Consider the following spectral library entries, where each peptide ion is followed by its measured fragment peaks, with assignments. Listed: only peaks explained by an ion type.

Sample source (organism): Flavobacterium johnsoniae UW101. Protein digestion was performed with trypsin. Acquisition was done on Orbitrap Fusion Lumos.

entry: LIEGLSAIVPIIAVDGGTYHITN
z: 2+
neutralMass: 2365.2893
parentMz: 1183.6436
peaks:
  - [199.179, 58, "a2"]
  - [227.174, 40, "b2"]
  - [254.149, 23, "internal-LSA-H2O"]
  - [272.159, 33, "internal-LSA"]
  - [300.154, 75, "internal-IEG"]
  - [324.227, 23, "internal-PII"]
  - [329.180, 16, "y3-H2O"]
  - [385.242, 37, "a4"]
  - [395.263, 24, "internal-PIIA"]
  - [413.238, 46, "b4"]
  - [484.248, 30, "y4"]
  - [494.332, 32, "internal-PIIAV"]
  - [629.301, 27, "y5-H2O"]
  - [666.378, 55, "b7-H2O"]
  - [684.388, 34, "b7"]
  - [779.461, 18, "b8-H2O"]
  - [845.378, 17, "y8-NH3"]
  - [862.401, 51, "y8"]
  - [977.421, 33, "y9"]
  - [1076.490, 17, "y10"]
  - [1147.534, 26, "y11"]
  - [1260.611, 26, "y12"]
  - [1453.726, 39, "y14-NH3"]
  - [1470.747, 100, "y14"]
  - [1569.819, 32, "y15"]
Posterior probability: 99%